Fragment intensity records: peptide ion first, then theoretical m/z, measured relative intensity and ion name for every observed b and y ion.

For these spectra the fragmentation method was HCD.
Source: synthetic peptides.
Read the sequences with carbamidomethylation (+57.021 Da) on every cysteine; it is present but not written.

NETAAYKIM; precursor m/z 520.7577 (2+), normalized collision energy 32
mz:150.06 ab:500 y1; mz:244.09 ab:999 b2; mz:263.14 ab:240 y2; mz:345.14 ab:200 b3; mz:391.24 ab:599 y3;
mz:416.18 ab:50 b4; mz:487.21 ab:150 b5; mz:554.30 ab:390 y4; mz:625.34 ab:360 y5; mz:650.28 ab:60 b6;
mz:696.37 ab:310 y6; mz:797.42 ab:380 y7; mz:891.46 ab:100 b8

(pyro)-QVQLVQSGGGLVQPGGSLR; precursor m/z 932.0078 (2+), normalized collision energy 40
mz:175.12 ab:150 y1; mz:211.11 ab:100 b2; mz:288.20 ab:30 y2; mz:339.17 ab:999 b3; mz:432.26 ab:10 y4;
mz:452.25 ab:230 b4; mz:489.28 ab:20 y5; mz:551.32 ab:60 b5; mz:586.33 ab:310 y6; mz:714.39 ab:90 y7;
mz:766.41 ab:10 b7; mz:813.46 ab:50 y8; mz:983.56 ab:20 y10; mz:1040.58 ab:30 y11; mz:1097.61 ab:50 y12;
mz:1184.64 ab:100 y13; mz:1312.70 ab:80 y14; mz:1411.77 ab:20 y15

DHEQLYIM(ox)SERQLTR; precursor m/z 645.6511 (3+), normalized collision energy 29
mz:175.12 ab:90 y1; mz:253.09 ab:859 b2; mz:337.21 ab:30 y5++; mz:382.14 ab:250 b3; mz:445.25 ab:20 y7++;
mz:510.19 ab:110 b4; mz:518.76 ab:30 y8++; mz:575.31 ab:100 y9++; mz:623.28 ab:110 b5; mz:656.84 ab:270 y10++;
mz:713.38 ab:280 y11++; mz:777.41 ab:629 y12++; mz:786.34 ab:50 b6; mz:830.39 ab:20 b13++; mz:841.93 ab:999 y13++

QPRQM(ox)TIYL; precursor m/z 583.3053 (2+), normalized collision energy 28
mz:132.10 ab:90 y1; mz:295.17 ab:999 y2; mz:379.68 ab:180 b6++; mz:408.25 ab:10 y3; mz:436.23 ab:260 b7++;
mz:510.28 ab:20 b4; mz:517.76 ab:180 b8++; mz:657.31 ab:50 b5; mz:758.36 ab:200 b6; mz:871.45 ab:869 b7;
mz:940.49 ab:10 y7; mz:1034.51 ab:110 b8

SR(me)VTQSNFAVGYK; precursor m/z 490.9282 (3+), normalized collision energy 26
mz:147.11 ab:150 y1; mz:229.64 ab:50 b4++; mz:233.64 ab:70 y4++; mz:258.16 ab:70 b2; mz:269.16 ab:10 y5++;
mz:293.67 ab:80 b5++; mz:310.18 ab:100 y2; mz:337.19 ab:110 b6++; mz:342.69 ab:110 y6++; mz:357.22 ab:120 b3;
mz:367.20 ab:679 y3; mz:394.21 ab:110 b7++; mz:399.71 ab:20 y7++; mz:443.23 ab:20 y8++; mz:458.27 ab:330 b4;
mz:466.27 ab:969 y4; mz:467.74 ab:370 b8++; mz:503.26 ab:40 b9++; mz:537.30 ab:999 y5; mz:586.33 ab:500 b5;
mz:673.36 ab:220 b6; mz:684.37 ab:799 y6; mz:787.41 ab:509 b7; mz:798.41 ab:320 y7; mz:885.45 ab:350 y8;
mz:934.47 ab:40 b8; mz:1005.51 ab:50 b9

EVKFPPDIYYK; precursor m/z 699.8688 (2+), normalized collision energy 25
mz:147.11 ab:50 y1; mz:229.12 ab:30 b2; mz:310.18 ab:70 y2; mz:357.21 ab:90 b3; mz:448.23 ab:30 y7++;
mz:473.24 ab:30 y3; mz:504.28 ab:310 b4; mz:521.77 ab:10 y8++; mz:585.81 ab:230 y9++; mz:586.32 ab:190 y4;
mz:635.35 ab:70 y10++; mz:798.40 ab:50 y6; mz:813.41 ab:30 b7; mz:895.46 ab:999 y7; mz:926.50 ab:20 b8;
mz:1042.52 ab:300 y8; mz:1089.56 ab:10 b9; mz:1170.62 ab:50 y9; mz:1252.62 ab:10 b10

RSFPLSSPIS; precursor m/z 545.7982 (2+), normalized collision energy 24
mz:106.05 ab:50 y1; mz:301.18 ab:30 b5++; mz:316.19 ab:400 y3; mz:388.21 ab:40 b7++; mz:391.21 ab:80 b3;
mz:403.22 ab:100 y4; mz:436.73 ab:310 b8++; mz:490.25 ab:30 y5; mz:493.28 ab:140 b9++; mz:601.35 ab:130 b5;
mz:688.38 ab:170 b6; mz:700.39 ab:50 y7; mz:775.41 ab:999 b7; mz:985.55 ab:110 b9

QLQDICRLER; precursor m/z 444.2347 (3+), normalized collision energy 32
mz:175.12 ab:250 y1; mz:242.15 ab:60 b2; mz:287.18 ab:60 y4++; mz:304.16 ab:40 y2; mz:367.19 ab:270 y5++;
mz:417.25 ab:110 y3; mz:423.73 ab:859 y6++; mz:481.25 ab:779 y7++; mz:545.28 ab:999 y8++; mz:578.79 ab:30 b9++;
mz:601.82 ab:240 y9++

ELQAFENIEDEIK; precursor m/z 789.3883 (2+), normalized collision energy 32
mz:147.11 ab:514 y1; mz:243.13 ab:400 b2; mz:260.20 ab:485 y2; mz:371.19 ab:714 b3; mz:389.24 ab:314 y3;
mz:442.23 ab:314 b4; mz:504.27 ab:714 y4; mz:589.30 ab:57 b5; mz:633.31 ab:828 y5; mz:746.39 ab:371 y6;
mz:860.44 ab:742 y7; mz:989.48 ab:913 y8; mz:1136.55 ab:999 y9; mz:1189.54 ab:57 b10; mz:1207.58 ab:913 y10;
mz:1335.64 ab:114 y11

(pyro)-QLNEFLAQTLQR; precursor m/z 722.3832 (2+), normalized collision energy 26
mz:175.12 ab:130 y1; mz:225.12 ab:30 b2; mz:303.18 ab:190 y2; mz:339.17 ab:320 b3; mz:416.26 ab:130 y3;
mz:468.21 ab:779 b4; mz:488.78 ab:10 y8++; mz:517.31 ab:350 y4; mz:610.33 ab:10 y10++; mz:615.28 ab:539 b5;
mz:645.37 ab:440 y5; mz:716.40 ab:999 y6; mz:728.36 ab:220 b6; mz:799.40 ab:80 b7; mz:829.49 ab:629 y7;
mz:976.56 ab:300 y8; mz:1028.50 ab:30 b9; mz:1105.60 ab:30 y9

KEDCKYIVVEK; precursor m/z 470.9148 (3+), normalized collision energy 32
mz:147.11 ab:671 y1; mz:258.14 ab:689 b2; mz:276.16 ab:671 y2; mz:294.19 ab:34 y5++; mz:331.15 ab:34 b5++;
mz:373.17 ab:465 b3; mz:375.22 ab:723 y3; mz:375.72 ab:34 y6++; mz:412.68 ab:224 b6++; mz:439.77 ab:52 y7++;
mz:469.23 ab:138 b7++; mz:474.29 ab:999 y4; mz:518.76 ab:121 b8++; mz:519.79 ab:448 y8++; mz:533.20 ab:207 b4;
mz:568.29 ab:52 b9++; mz:577.30 ab:121 y9++; mz:587.38 ab:740 y5; mz:632.82 ab:189 b10++; mz:641.82 ab:224 y10++;
mz:661.30 ab:413 b5; mz:750.44 ab:482 y6; mz:824.36 ab:103 b6; mz:878.53 ab:52 y7; mz:937.44 ab:52 b7;
mz:1036.51 ab:52 b8

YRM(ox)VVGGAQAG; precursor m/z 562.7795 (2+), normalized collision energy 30
mz:147.08 ab:430 y2; mz:275.14 ab:120 y3; mz:320.17 ab:60 b2; mz:346.17 ab:50 y4; mz:390.20 ab:140 b7++;
mz:425.72 ab:480 b8++; mz:460.22 ab:100 y6; mz:467.21 ab:40 b3; mz:489.74 ab:260 b9++; mz:525.26 ab:260 b10++;
mz:559.28 ab:50 y7; mz:566.28 ab:170 b4; mz:665.34 ab:699 b5; mz:722.37 ab:210 b6; mz:779.39 ab:500 b7;
mz:850.42 ab:999 b8; mz:978.48 ab:509 b9